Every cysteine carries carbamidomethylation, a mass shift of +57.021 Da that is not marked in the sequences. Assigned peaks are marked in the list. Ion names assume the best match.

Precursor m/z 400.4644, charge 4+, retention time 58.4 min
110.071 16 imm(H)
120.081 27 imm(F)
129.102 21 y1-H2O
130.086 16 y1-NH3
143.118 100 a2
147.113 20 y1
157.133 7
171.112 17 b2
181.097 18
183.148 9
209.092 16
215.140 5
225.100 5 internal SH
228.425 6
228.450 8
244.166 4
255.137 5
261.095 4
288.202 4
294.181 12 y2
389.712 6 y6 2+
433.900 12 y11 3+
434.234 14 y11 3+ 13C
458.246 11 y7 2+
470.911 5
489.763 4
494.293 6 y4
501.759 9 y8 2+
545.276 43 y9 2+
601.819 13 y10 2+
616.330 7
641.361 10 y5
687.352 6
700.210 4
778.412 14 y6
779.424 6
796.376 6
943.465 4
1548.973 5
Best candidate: GLEPLSSHHFSLFK, probability 0.99
Mods: none
Chemical formula: C75H111N19O20
Theoretical neutral mass: 1597.8253 Da
Error: +2.0 ppm
Bonds covered: 11 of 13
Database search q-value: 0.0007
Measured neutral mass: 1597.828 Da
Residues the ladder does not order: G1-L2, S11-L12

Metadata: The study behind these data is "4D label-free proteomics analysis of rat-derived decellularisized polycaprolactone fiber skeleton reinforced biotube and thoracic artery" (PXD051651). The origin of the sample is Rattus norvegicus. Recorded for this sample: material: decellularized polycaprolactone fiber reinforced biotube. Cleaved with trypsin. Precursors were fragmented using HCD; instrument: Orbitrap Fusion.